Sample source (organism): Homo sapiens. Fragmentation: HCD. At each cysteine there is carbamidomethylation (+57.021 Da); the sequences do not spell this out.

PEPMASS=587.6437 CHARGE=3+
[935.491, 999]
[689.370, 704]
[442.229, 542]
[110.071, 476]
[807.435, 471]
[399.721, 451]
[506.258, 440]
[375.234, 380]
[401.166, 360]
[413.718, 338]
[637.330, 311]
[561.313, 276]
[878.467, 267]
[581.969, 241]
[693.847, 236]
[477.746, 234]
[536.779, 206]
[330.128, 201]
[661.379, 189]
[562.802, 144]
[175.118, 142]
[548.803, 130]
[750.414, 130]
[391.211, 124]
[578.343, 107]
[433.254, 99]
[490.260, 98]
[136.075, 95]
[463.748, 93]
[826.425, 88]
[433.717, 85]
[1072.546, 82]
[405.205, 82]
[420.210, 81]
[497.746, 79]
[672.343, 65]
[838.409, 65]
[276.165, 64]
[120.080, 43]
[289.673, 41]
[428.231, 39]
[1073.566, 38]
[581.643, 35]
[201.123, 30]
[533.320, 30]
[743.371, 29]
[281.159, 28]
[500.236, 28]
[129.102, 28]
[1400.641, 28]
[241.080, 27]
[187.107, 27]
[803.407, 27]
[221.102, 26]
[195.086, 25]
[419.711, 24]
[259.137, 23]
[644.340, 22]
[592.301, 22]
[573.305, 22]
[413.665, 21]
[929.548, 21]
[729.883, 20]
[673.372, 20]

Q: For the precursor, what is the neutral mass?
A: A neutral mass of 1759.909 Da follows from (m/z − 1.00728) × 3.

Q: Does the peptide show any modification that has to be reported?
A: Nope.

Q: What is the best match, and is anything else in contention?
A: RLYQQHGAGLFDVTR (0.99)

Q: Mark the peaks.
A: immonium H (110.071); immonium F (120.080); immonium Y (136.075); y1 (175.118); internal HG (195.086); internal VT (201.123); y2-NH3 (259.137); y2 (276.165); b4++ (281.159); y3 (375.234); b6-NH3++ (405.205); b6++ (413.718); b3 (433.254); b7-NH3++ (433.717); b7++ (442.229); b8++ (477.746); y4 (490.260); b9-NH3++ (497.746); b9++ (506.258); a4 (533.320); y10++ (536.779); b4 (561.313); b10++ (562.802); precursor-H2O+++ (581.643); precursor-NH3+++ (581.969); y11-NH3++ (592.301); y5 (637.330); a5 (661.379); b5-NH3 (672.343); b5 (689.370); b12++ (693.847); b13++ (743.371); y6 (750.414); y7 (807.435); b6 (826.425); y8 (878.467); y9 (935.491); y10 (1072.546)

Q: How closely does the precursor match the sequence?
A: -1.4 ppm, based on a calculated m/z of 587.6445.

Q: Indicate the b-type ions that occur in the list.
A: b3, b4, b5, b6, b7, b8, b9, b10, b12 and b13.